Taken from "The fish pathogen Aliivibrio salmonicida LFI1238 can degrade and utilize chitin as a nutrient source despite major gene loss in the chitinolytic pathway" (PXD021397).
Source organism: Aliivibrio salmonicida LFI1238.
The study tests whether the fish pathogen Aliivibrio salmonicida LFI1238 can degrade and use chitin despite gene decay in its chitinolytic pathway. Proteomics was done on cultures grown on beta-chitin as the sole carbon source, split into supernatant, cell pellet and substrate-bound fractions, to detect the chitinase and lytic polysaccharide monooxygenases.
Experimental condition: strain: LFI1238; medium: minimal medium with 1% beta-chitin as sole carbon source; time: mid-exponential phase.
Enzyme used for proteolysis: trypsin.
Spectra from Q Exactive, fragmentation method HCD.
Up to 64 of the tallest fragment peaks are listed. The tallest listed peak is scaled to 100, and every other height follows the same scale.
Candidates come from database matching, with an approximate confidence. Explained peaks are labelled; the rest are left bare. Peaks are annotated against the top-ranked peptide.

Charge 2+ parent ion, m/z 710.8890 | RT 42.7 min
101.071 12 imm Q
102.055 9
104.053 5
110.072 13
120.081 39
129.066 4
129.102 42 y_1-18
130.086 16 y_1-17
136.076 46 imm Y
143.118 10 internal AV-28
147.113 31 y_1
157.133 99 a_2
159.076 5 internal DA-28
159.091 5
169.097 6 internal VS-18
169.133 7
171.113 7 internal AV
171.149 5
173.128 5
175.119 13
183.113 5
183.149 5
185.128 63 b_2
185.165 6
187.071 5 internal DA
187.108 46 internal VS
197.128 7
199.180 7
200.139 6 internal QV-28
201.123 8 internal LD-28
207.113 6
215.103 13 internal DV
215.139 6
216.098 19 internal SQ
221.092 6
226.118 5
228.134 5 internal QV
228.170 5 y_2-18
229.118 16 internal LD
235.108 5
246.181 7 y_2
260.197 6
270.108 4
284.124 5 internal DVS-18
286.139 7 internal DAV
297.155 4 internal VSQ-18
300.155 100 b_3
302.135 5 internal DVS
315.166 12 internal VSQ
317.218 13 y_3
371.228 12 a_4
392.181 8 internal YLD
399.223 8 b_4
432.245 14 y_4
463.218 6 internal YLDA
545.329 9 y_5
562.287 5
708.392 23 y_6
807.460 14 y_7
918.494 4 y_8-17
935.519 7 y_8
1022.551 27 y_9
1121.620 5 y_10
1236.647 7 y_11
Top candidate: ALDVSQVYLDAVK
Match probability: 0.99
PTMs: none; Chemical formula: C64H105N15O21; Monoisotopic mass: 1419.7609 Da; Share of listed intensity explained: 81%; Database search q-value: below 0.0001; Source protein: Outer membrane efflux protein (VSAL_II0019, B6EQ11); Residues: 131-143; Taxon: Aliivibrio salmonicida; Precursor neutral mass: 1419.763 Da